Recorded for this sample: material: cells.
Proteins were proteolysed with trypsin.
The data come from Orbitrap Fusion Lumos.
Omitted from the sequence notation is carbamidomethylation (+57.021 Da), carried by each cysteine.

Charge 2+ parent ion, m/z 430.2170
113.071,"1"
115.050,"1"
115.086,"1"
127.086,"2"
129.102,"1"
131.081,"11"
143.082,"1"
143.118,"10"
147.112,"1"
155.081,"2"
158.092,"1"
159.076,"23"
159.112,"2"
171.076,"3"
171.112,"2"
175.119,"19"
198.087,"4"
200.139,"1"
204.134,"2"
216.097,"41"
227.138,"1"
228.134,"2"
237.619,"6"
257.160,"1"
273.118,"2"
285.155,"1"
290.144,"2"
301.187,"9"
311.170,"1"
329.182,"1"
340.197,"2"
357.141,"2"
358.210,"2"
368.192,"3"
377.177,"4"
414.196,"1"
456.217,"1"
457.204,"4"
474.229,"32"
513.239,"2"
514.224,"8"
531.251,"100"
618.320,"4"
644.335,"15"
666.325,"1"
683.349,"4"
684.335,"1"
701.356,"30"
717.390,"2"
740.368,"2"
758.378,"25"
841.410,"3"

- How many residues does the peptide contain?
  The peptide is 9 residues long.

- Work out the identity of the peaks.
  {"175.119": "y1 +R", "290.144": "y2 +D", "377.177": "y3 +S", "474.229": "y4 +P", "237.619": "y4^2+", "531.251": "y5 +G", "644.335": "y6 +L", "701.356": "y7 +G", "758.378": "y8 +G", "159.076": "b2 +TG", "216.097": "b3 +G", "329.182": "b4 +L", "158.092": "y1-NH3", "273.118": "y2-NH3", "456.217": "y4-H2O", "457.204": "y4-NH3", "513.239": "y5-H2O", "514.224": "y5-NH3", "683.349": "y7-H2O", "684.335": "y7-NH3", "740.368": "y8-H2O", "198.087": "b3-H2O", "311.170": "b4-H2O", "368.192": "b5-H2O", "131.081": "a2", "301.187": "a4", "115.050": "int(GG)", "127.086": "int(GP-CO)", "143.118": "int(GL-CO)", "155.081": "int(GP)", "171.112": "int(GL)", "228.134": "int(GGL)", "285.155": "int(GGLG)", "357.141": "int(GPSD)"}

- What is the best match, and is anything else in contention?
  #1 TGGLGPSDR [very strong, 99%]

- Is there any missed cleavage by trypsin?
  Missed sites: 0.